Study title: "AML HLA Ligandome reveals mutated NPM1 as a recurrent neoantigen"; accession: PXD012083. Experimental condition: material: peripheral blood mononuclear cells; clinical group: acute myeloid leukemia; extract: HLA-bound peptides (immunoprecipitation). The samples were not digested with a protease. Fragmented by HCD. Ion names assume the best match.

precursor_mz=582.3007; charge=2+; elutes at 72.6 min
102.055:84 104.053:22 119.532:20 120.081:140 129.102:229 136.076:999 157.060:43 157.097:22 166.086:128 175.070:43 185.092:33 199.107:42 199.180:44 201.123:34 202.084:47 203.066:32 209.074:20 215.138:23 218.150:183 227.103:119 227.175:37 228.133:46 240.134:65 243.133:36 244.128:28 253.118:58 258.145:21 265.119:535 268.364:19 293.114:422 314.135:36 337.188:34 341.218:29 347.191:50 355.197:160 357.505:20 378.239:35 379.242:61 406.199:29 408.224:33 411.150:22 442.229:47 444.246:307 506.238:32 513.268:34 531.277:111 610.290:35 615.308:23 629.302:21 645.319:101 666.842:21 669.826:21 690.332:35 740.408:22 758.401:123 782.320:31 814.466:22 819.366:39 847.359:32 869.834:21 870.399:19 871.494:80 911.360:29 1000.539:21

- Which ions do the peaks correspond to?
  102.055  Imm-E
136.076  Imm-Y
157.097  internal SP-28
185.092  internal SP
199.107  internal PE-28
199.180  internal IL-28
201.123  y2-17
202.084  internal NS
215.138  internal EI-28
218.150  y2
227.103  internal PE
227.175  internal IL
228.133  internal LN
240.134  internal EK-18
243.133  internal EI
258.145  internal EK
265.119  a2
293.114  b2
314.135  internal SPE
337.188  internal PEK-18
341.218  internal ILN
347.191  y3
355.197  internal PEK
406.199  b3
442.229  internal SPEK
444.246  y4
513.268  y5-18
531.277  y5
615.308  b5-18
645.319  y6
740.408  y7-18
758.401  y7
871.494  y8
1000.539  y9

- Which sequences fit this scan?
  YEILNSPEKA
Confidence: high, 99%

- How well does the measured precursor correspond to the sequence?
  Theoretical m/z = 582.3008, thus error = -0.1 ppm.